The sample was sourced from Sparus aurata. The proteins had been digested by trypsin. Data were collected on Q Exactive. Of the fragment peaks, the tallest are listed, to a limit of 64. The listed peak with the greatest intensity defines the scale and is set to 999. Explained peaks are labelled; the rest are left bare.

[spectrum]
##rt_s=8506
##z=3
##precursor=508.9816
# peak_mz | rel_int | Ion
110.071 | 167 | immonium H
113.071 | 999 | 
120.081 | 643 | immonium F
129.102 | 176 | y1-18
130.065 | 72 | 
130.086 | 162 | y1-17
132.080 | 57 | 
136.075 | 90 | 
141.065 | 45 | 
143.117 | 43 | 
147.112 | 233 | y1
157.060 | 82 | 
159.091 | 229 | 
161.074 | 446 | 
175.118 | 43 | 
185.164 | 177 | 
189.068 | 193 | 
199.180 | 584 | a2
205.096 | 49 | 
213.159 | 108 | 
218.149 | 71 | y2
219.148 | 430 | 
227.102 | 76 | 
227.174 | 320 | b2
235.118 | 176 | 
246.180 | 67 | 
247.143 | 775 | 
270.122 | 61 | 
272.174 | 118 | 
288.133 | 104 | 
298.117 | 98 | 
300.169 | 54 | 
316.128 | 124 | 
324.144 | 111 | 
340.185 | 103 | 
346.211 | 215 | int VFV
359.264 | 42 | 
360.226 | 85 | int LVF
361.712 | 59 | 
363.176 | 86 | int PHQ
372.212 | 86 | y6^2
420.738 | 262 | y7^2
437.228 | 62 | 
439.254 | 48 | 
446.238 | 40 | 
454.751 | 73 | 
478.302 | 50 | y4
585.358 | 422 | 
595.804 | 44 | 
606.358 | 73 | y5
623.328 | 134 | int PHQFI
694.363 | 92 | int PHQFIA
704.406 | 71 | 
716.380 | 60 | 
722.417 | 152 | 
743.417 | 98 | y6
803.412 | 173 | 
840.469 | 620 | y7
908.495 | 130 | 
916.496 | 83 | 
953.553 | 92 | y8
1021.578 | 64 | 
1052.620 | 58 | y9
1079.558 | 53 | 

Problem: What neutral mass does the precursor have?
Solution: Computed: 1523.923 Da. Method: (m/z − 1.00728) × 3.

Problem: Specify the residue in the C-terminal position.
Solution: Lysine (K).

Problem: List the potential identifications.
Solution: ILVFVIPHQFIAK [0.99]
Probably mixed in: FGLQYLSSGHFLR (3+, m/z 508.94): 175.118 y1; 205.096 b2; 446.238 b4; 716.380 y6; 803.412 y7; 916.496 y8; 1079.558 y9